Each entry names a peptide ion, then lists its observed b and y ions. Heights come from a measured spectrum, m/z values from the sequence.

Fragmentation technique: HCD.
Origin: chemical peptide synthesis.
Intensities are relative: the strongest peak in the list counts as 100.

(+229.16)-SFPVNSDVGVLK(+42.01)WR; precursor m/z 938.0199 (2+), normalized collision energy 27
175.119 (16) "y1";
317.202 (39) "b1";
361.198 (7) "y2";
464.271 (100) "b2";
531.304 (7) "y3";
644.388 (9) "y4";
660.392 (12) "b4";
706.388 (6) "y12(2+)";
743.456 (1) "y5";
774.435 (8) "b5";
779.922 (13) "y13(2+)";
800.478 (9) "y6";
861.467 (3) "b6";
899.546 (61) "y7";
976.494 (46) "b7";
1075.562 (6) "b8";
1101.605 (6) "y9";
1132.584 (3) "b9";
1215.648 (8) "y10";
1231.652 (7) "b10";
1314.716 (2) "y11";
1344.736 (5) "b11";
1411.769 (38) "y12";
1514.842 (3) "b12";
1558.838 (6) "y13"

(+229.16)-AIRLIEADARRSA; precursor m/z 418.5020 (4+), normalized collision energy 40
177.087 (2) "y2";
245.148 (100) "y4(2+)";
280.667 (72) "y5(2+)";
285.700 (15) "b3(2+)";
301.207 (12) "b1";
333.188 (6) "y3";
338.180 (4) "y6(2+)";
342.242 (5) "b4(2+)";
373.699 (3) "y7(2+)";
398.784 (6) "b5(2+)";
414.291 (8) "b2";
438.220 (4) "y8(2+)";
463.305 (18) "b6(2+)";
494.762 (3) "y9(2+)";
498.824 (5) "b7(2+)";
551.304 (2) "y10(2+)";
556.337 (25) "b8(2+)";
925.603 (1) "b6"

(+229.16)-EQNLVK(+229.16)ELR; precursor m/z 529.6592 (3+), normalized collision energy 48
175.119 (100) "y1";
288.203 (88) "y2";
359.213 (39) "b1";
387.755 (1) "y4(2+)";
417.246 (7) "y3";
437.290 (1) "y5(2+)";
487.271 (38) "b2";
493.832 (2) "y6(2+)";
550.853 (1) "y7(2+)";
585.866 (11) "b6(2+)";
601.314 (72) "b3";
614.882 (4) "y8(2+)";
650.387 (6) "b7(2+)";
714.398 (28) "b4";
774.503 (4) "y4";
813.467 (14) "b5";
873.572 (3) "y5";
986.656 (3) "y6";
1100.699 (2) "y7"

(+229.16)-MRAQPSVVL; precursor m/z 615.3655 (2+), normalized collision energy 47
132.102 (26) "y1";
231.170 (25) "y2";
358.707 (51) "b4(2+)";
361.211 (18) "b1";
407.234 (42) "b5(2+)";
450.750 (100) "b6(2+)";
500.284 (55) "b7(2+)";
514.324 (11) "y5";
517.312 (17) "b2";
588.349 (64) "b3";
716.407 (40) "b4";
813.460 (7) "b5";
900.492 (30) "b6"

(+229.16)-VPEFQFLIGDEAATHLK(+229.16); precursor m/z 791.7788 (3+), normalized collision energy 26
313.713 (46) "y3(2+)";
329.239 (96) "b1";
364.237 (33) "y4(2+)";
376.276 (88) "y1";
399.755 (17) "y5(2+)";
435.274 (25) "y6(2+)";
489.360 (96) "y2";
499.795 (21) "y7(2+)";
555.334 (42) "b3";
557.309 (4) "y8(2+)";
585.819 (29) "y9(2+)";
626.419 (75) "y3";
642.361 (17) "y10(2+)";
698.904 (12) "y11(2+)";
702.402 (25) "b4";
727.466 (62) "y4";
772.438 (8) "y12(2+)";
798.503 (50) "y5";
830.461 (100) "b5";
869.541 (33) "y6";
910.001 (4) "y14(2+)";
942.988 (4) "b15(2+)";
977.529 (88) "b6";
998.583 (17) "y7";
1023.049 (33) "y16(2+)";
1090.613 (75) "b7";
1113.610 (21) "y8";
1170.632 (96) "y9";
1203.698 (33) "b8";
1260.719 (8) "b9";
1283.716 (38) "y10";
1375.746 (17) "b10";
1396.800 (8) "y11";
1504.788 (8) "b11";
1543.868 (4) "y12";
1575.826 (8) "b12";
1646.863 (8) "b13";
1747.910 (8) "b14"

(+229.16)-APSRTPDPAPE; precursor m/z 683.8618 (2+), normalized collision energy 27
245.113 (16) "y2";
301.207 (11) "b1";
413.203 (7) "y4";
477.764 (100) "b7(2+)";
561.809 (8) "b9(2+)";
610.335 (2) "b10(2+)";
954.521 (8) "b7";
1066.516 (9) "y10";
1122.610 (4) "b9"